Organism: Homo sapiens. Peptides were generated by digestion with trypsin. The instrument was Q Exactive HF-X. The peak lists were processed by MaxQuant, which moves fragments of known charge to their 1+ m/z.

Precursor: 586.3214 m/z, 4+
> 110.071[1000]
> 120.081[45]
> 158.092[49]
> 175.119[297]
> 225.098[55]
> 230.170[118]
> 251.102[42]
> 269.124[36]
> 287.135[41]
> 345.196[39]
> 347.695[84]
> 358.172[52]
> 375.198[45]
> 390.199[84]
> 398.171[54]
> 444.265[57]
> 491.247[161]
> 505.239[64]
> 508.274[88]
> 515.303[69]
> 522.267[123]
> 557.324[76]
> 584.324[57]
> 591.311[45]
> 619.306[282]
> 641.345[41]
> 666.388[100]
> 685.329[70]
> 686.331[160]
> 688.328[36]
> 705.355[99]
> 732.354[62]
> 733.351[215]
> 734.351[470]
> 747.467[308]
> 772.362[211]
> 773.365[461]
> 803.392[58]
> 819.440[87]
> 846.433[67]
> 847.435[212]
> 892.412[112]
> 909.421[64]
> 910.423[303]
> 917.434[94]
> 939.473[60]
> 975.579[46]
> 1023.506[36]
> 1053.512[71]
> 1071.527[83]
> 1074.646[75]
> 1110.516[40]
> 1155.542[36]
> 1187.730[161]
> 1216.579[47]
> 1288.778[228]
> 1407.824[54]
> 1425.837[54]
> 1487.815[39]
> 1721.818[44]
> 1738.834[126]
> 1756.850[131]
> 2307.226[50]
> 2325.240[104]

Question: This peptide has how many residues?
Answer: A total of 17 residues.

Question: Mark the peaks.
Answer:
m/z 110.071: Imm-H
m/z 747.467: y4
m/z 175.119: y1
m/z 1288.778: y9
m/z 1187.730: y8
m/z 230.170: whole tag
m/z 917.434: b7
m/z 1074.646: y7
m/z 515.303: b3
m/z 732.354: b5
m/z 803.392: b6
m/z 444.265: b2
m/z 1407.824: y10-H2O
m/z 1425.837: y10
m/z 158.092: y1-NH3
m/z 975.579: y6
m/z 345.196: b1
m/z 1155.542: b9

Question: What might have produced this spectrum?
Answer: [TMT6plex]-DVAC[Carbamidomethyl]GANHTLVLDSQK[TMT6plex]R
Estimated confidence: 99%
Alternative assignments: none found

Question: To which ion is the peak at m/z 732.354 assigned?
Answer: m/z 732.354 is identified as b5, representing the first 5 residues (DVACG), charge 1+.